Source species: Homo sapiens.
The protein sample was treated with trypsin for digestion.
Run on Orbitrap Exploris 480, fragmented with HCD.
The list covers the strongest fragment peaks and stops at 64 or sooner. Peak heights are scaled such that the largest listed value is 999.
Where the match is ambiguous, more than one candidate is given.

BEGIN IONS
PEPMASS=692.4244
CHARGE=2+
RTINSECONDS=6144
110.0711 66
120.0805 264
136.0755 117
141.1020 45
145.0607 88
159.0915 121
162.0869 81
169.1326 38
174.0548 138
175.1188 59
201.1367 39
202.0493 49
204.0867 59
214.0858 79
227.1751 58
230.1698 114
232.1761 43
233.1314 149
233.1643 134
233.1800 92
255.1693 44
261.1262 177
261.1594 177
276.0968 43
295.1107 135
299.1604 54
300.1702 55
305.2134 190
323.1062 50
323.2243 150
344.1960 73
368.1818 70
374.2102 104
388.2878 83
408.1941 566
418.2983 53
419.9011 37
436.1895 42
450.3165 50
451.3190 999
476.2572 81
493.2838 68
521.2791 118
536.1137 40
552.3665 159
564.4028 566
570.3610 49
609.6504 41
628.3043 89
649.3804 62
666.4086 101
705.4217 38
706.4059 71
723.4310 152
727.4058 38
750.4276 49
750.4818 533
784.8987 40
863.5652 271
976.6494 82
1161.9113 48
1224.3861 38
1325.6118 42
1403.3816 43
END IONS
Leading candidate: LFM[+15.9949]ILWLK[+304.2071] 99%
Molecular formula: C63[13C]7H111N11[15N]2O13S
Error: +1.6 ppm
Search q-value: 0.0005
Observed mass: 1382.834 Da
Marked peaks: 451.3190 = y1, 408.1941 = b3, 564.4028 = y2, 750.4818 = y3, 863.5652 = y4, 120.0805 = imm(F), 305.2134 = tag ion, 261.1262 = internal-M[+15.9949]I, 261.1594 = b2, 233.1314 = internal-M[+15.9949]I-28, 295.1107 = internal-FM[+15.9949], 233.1643 = a2, 159.0915 = imm(W), 521.2791 = b4, 374.2102 = internal-M[+15.9949]IL, 976.6494 = y5, 344.1960 = b3-64, 493.2838 = a4, 227.1751 = internal-IL, 300.1702 = internal-LW, 570.3610 = b5-64